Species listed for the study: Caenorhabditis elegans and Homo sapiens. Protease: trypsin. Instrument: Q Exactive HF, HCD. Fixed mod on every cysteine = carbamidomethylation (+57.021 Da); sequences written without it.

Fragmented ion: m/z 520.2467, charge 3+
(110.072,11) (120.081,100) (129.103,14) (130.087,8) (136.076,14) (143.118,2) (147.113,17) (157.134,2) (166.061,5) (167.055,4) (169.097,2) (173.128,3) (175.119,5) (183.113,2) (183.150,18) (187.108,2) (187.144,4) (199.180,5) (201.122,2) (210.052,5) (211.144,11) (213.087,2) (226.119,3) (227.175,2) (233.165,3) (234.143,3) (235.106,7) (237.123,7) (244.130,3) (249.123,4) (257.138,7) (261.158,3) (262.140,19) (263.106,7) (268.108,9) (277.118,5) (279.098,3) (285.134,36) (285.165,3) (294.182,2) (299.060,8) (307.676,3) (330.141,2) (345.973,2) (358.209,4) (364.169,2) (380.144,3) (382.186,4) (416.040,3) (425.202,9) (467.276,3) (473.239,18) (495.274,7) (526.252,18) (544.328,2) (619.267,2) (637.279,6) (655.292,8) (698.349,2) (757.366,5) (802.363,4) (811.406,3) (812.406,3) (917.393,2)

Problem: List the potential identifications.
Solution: FHPIFDFETYDK
Conf.: 0.99

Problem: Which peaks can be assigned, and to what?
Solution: 120.081 -> imm. F; 285.134 -> b2; 262.140 -> y2; 183.150 -> int(PI-CO); 473.239 -> int(PIFD); 526.252 -> y4; 147.113 -> y1; 136.076 -> imm. Y; 129.103 -> y1-H2O; 211.144 -> int(PI); 110.072 -> imm. H; 425.202 -> y3; 130.087 -> y1-NH3; 655.292 -> y5; 495.274 -> b4; 257.138 -> a2; 637.279 -> y5-H2O; 277.118 -> int(FE); 757.366 -> b6; 382.186 -> b3; 249.123 -> int(FE-CO); 802.363 -> y6; 380.144 -> int(TYD); 467.276 -> a4; 244.130 -> y2-H2O; 233.165 -> int(IF-CO); 279.098 -> int(YD); 261.158 -> int(IF); 917.393 -> y7

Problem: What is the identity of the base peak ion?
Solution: The ion observed at m/z 120.081 is imm. F. It represents the immonium ion of phenylalanine.

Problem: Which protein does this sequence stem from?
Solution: Lipoprotein (CELE_Y43F8A.2, Q9U2G6, Caenorhabditis elegans), residues 238 to 249.

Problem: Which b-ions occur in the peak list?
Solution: b2, b3, b4 and b6.